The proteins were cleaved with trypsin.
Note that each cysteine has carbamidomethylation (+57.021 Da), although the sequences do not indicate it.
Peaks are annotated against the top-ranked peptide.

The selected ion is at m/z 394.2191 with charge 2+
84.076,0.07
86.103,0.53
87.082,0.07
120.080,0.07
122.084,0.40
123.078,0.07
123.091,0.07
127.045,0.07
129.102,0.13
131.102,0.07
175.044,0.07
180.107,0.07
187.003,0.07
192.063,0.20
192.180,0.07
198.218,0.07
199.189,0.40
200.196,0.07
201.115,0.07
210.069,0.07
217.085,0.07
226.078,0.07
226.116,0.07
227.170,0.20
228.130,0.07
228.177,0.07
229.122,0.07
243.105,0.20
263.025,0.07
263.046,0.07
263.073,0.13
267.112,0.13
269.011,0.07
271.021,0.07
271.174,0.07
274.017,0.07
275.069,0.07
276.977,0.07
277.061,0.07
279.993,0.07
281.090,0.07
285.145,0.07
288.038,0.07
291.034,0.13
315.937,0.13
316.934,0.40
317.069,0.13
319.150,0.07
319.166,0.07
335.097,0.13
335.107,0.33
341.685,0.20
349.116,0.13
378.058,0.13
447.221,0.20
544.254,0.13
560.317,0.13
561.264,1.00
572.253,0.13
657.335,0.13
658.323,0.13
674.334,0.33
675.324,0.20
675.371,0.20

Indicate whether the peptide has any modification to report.
Nope.

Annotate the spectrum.
319.166	y3 +GDK
447.221	y4 +Q
561.264	y5 +N
674.334	y6 +L
227.170	b2 +IL
129.102	y1-H2O
544.254	y5-NH3
657.335	y6-NH3
228.177	b2 isotope

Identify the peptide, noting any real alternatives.
ILNQGDK
P(correct): 99%
Alternative assignments: n/a

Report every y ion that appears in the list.
y3, y4, y5 and y6.

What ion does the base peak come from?
Peak at m/z 561.264, assigned y5: the last 5 residues (NQGDK), charge 1+.

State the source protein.
Lipid A biosynthesis lauroyl acyltransferase (HG562_01665, A0AAE7P658, Helicobacter pylori), residues 12 to 18 (not unique: other genes encoding it, 1).